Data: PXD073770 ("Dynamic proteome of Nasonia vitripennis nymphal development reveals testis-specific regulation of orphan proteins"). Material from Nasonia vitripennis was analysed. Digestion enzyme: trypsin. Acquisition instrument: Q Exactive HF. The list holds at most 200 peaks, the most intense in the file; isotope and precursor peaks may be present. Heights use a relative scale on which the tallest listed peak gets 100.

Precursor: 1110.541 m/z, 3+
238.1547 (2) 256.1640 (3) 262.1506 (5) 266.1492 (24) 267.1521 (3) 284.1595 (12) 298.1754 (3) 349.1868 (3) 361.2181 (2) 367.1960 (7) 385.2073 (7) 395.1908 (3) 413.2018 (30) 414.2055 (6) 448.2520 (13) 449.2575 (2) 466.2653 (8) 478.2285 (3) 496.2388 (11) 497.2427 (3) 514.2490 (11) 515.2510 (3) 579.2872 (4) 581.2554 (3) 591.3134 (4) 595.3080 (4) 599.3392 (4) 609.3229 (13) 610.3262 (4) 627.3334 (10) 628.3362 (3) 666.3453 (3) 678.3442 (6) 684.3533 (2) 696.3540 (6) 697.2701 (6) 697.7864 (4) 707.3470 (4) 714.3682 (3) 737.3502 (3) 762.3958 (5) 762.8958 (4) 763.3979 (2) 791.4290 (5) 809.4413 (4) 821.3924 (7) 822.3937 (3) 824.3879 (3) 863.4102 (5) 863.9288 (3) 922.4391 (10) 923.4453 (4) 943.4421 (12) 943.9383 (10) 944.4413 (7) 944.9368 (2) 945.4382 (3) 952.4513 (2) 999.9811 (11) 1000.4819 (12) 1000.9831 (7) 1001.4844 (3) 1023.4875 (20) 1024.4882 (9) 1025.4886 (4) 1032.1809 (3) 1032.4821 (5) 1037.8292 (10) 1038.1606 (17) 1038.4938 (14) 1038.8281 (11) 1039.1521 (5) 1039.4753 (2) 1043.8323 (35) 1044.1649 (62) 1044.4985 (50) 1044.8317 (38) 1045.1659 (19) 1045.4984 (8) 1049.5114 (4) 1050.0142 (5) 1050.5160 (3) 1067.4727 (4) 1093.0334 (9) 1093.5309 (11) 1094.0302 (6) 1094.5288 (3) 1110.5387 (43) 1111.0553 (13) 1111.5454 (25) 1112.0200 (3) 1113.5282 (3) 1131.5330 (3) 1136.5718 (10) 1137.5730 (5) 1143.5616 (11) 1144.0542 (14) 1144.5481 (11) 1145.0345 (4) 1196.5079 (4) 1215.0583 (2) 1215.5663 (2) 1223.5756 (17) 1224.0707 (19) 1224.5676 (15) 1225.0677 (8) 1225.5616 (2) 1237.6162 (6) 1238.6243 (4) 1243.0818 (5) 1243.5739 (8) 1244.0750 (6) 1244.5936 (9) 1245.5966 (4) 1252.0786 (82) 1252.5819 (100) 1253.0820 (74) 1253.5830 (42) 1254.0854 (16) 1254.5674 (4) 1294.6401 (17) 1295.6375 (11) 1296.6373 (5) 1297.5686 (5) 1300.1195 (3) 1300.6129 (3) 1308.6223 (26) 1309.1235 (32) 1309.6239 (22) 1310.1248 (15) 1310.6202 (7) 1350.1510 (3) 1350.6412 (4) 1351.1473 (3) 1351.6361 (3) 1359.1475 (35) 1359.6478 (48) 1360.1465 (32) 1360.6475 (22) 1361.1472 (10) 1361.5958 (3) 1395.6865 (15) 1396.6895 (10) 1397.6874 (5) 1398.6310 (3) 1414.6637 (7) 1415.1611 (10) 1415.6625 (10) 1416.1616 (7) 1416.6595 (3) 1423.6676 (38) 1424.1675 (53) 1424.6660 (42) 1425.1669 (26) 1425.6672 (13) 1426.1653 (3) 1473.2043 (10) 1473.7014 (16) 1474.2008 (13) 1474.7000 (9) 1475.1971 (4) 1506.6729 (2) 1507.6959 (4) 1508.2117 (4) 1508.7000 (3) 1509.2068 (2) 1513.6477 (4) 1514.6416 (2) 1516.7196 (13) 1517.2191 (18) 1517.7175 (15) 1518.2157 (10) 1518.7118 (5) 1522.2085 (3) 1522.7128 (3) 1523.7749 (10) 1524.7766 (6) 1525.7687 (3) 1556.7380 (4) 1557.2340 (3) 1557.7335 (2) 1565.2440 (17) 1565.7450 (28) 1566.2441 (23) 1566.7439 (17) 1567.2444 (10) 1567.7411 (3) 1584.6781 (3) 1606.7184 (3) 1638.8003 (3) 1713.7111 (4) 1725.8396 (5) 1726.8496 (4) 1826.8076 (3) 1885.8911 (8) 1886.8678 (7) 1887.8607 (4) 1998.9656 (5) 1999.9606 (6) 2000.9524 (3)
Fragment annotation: 262.15 is y(2) +SR, 361.22 is y(3) +V, 448.25 is y(4) +S, 579.29 is y(5) +M, 707.35 is y(6) +Q, 821.39 is y(7) +N, 922.44 is y(8) +T, 1023.49 is y(9) +T, 1136.57 is y(10) +L, 1237.62 is y(11) +T, 1294.64 is y(12) +G, 1395.69 is y(13) +T, 1523.77 is y(14) +K, 762.40 is y(14)(2+), 1638.80 is y(15) +D, 1725.84 is y(16) +S, 1885.89 is y(17) +C[Carbamidomethyl], 943.44 is y(17)(2+), 1998.97 is y(18) +I, 999.98 is y(18)(2+), 1049.51 is y(19)(2+) +V, 1093.03 is y(20)(2+) +S, 1143.56 is y(21)(2+) +T, 1223.58 is y(22)(2+) +C[Carbamidomethyl], 1252.08 is y(23)(2+) +G, 1308.62 is y(24)(2+) +L, 1359.15 is y(25)(2+) +T, 1423.67 is y(26)(2+) +E, 1473.20 is y(27)(2+) +V, 1516.72 is y(28)(2+) +S, 1565.24 is y(29)(2+) +P, 1043.83 is y(29)(3+), 298.18 is b(3) +SLP, 385.21 is b(4) +S, 714.37 is b(7) +VET, 1215.06 is y(22)-17(2+), 1243.08 is y(23)-18(2+), 1243.57 is y(23)-17(2+), 1300.12 is y(24)-17(2+), 1350.15 is y(25)-18(2+), 1414.66 is y(26)-18(2+), 1507.70 is y(28)-18(2+), 1556.74 is y(29)-17(2+), 367.20 is b(4)-18, 466.27 is b(5)-18, 595.31 is b(6)-18, 696.35 is b(7)-18, 809.44 is b(8)-18, 1110.54 is precursor(3+), 266.15 is internal PSV-18, 284.16 is internal PSV, 413.20 is internal PSVE, 514.25 is internal PSVET, 627.33 is internal PSVETL, 267.15 is internal PSV-18+i, 414.21 is internal PSVE+i, 449.26 is y(4)+i, 515.25 is internal PSVET+i, 628.34 is internal PSVETL+i, 762.90 is y(14)(2+)+i, 763.40 is y(14)(2+)+2i, 822.39 is y(7)+i, 923.45 is y(8)+i, 943.94 is y(17)(2+)+i, 944.44 is y(17)(2+)+2i, 944.94 is y(17)(2+)+3i, 1000.48 is y(18)(2+)+i, 1000.98 is y(18)(2+)+2i, 1001.48 is y(18)(2+)+3i, 1024.49 is y(9)+i, 1025.49 is y(9)+2i, 1044.16 is y(29)(3+)+i, 1044.50 is y(29)(3+)+2i, 1044.83 is y(29)(3+)+3i, 1050.01 is y(19)(2+)+i, 1050.52 is y(19)(2+)+2i, 1093.53 is y(20)(2+)+i, 1094.03 is y(20)(2+)+2i, 1094.53 is y(20)(2+)+3i, 1137.57 is y(10)+i, 1144.05 is y(21)(2+)+i, 1144.55 is y(21)(2+)+2i, 1215.57 is y(22)-17(2+)+i, 1224.07 is y(22)(2+)+i, 1224.57 is y(22)(2+)+2i, 1225.07 is y(22)(2+)+3i, 1238.62 is y(11)+i, 1244.08 is y(23)-17(2+)+i, 1252.58 is y(23)(2+)+i, 1253.08 is y(23)(2+)+2i, 1253.58 is y(23)(2+)+3i, 1295.64 is y(12)+i, 1296.64 is y(12)+2i, 1300.61 is y(24)-17(2+)+i, 1309.12 is y(24)(2+)+i, 1309.62 is y(24)(2+)+2i, 1310.12 is y(24)(2+)+3i, 1350.64 is y(25)-18(2+)+i, 1351.15 is y(25)-18(2+)+2i, 1359.65 is y(25)(2+)+i, 1360.15 is y(25)(2+)+2i, 1360.65 is y(25)(2+)+3i, 1396.69 is y(13)+i, 1397.69 is y(13)+2i, 1415.16 is y(26)-18(2+)+i, 1415.66 is y(26)-18(2+)+2i, 1416.16 is y(26)-18(2+)+3i, 1424.17 is y(26)(2+)+i, 1424.67 is y(26)(2+)+2i, 1425.17 is y(26)(2+)+3i, 1473.70 is y(27)(2+)+i, 1474.20 is y(27)(2+)+2i, 1474.70 is y(27)(2+)+3i, 1517.22 is y(28)(2+)+i, 1517.72 is y(28)(2+)+2i, 1518.22 is y(28)(2+)+3i, 1524.78 is y(14)+i, 1525.77 is y(14)+2i, 1557.23 is y(29)-17(2+)+i, 1557.73 is y(29)-17(2+)+2i, 1565.75 is y(29)(2+)+i, 1566.24 is y(29)(2+)+2i, 1566.74 is y(29)(2+)+3i, 1726.85 is y(16)+i, 1999.96 is y(18)+i, 2000.95 is y(18)+2i
Candidates:
1. SLPSVETLGC[Carbamidomethyl]TSVIC[Carbamidomethyl]SDKTGTLTTNQMSVSR - firm
Mods: carbamidomethylation on C10 and carbamidomethylation on C15
Elemental formula: C135H233N39O52S3
Explained intensity: 81%
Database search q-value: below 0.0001
Order taken from the database: S1-L2, S30-R31
Further peaks fit a co-eluting peptide: M[Oxidation]TVAHM[Oxidation]WFDNQIIEADTTEDQSGVQYDR, 3+, precursor 1111.48. Ions: 824.39 is y(7), 952.45 is y(8), 1067.47 is y(9), 1196.51 is y(10), 1297.57 is y(11), 1513.65 is y(13), 1584.68 is y(14), 1713.71 is y(15), 1826.81 is y(16)